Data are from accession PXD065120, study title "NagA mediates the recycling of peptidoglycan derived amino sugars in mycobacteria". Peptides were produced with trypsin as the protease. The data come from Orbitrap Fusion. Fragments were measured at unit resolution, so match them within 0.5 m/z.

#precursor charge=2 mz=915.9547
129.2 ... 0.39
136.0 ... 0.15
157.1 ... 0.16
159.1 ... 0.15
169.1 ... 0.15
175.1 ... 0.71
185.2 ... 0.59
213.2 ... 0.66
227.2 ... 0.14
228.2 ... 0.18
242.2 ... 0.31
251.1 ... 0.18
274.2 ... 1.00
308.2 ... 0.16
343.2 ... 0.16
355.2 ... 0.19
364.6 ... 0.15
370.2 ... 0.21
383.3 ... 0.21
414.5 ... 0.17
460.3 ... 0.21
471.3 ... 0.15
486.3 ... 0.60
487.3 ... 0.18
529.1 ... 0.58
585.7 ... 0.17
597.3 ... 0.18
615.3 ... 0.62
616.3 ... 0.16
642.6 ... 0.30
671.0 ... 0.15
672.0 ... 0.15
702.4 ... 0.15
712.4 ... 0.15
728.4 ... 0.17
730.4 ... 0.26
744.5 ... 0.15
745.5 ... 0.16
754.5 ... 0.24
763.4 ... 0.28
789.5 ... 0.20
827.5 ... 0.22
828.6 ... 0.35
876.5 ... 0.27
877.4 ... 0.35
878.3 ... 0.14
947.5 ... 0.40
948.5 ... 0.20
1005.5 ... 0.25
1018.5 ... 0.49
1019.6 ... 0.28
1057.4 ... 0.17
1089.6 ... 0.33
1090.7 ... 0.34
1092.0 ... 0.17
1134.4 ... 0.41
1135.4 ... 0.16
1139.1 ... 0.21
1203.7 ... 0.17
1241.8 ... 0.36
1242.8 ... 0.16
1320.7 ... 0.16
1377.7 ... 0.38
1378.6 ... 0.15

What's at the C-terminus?
Arginine, i.e. R.

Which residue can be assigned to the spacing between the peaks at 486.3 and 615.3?
The peaks are 129.0 apart, matching glutamate (E) with residue mass 129.0.

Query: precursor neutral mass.
Evaluating 2 × (m/z − 1.00728) gives 1829.895 Da.

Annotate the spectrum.
175.1 → y1
213.2 → b2
615.3 → y5
486.3 → y4
185.2 → a2
1134.4 → y9
1377.7 → y11
877.4 → y7
730.4 → y6
1005.5 → y8
597.3 → y5-H2O
487.3 → y4 M+1
157.1 → y1-H2O
616.3 → y5 M+1
1320.7 → y10
308.2 → b3-H2O
1135.4 → y9 M+1
712.4 → y6-H2O
159.1 → imm. W
1378.6 → y11 M+1
878.3 → y7 M+1

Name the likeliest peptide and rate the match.
1. VLLQGWEQFDEPVDR - 0.99

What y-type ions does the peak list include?
y1, y4, y5, y6, y7, y8, y9, y10 and y11.

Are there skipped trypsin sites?
None.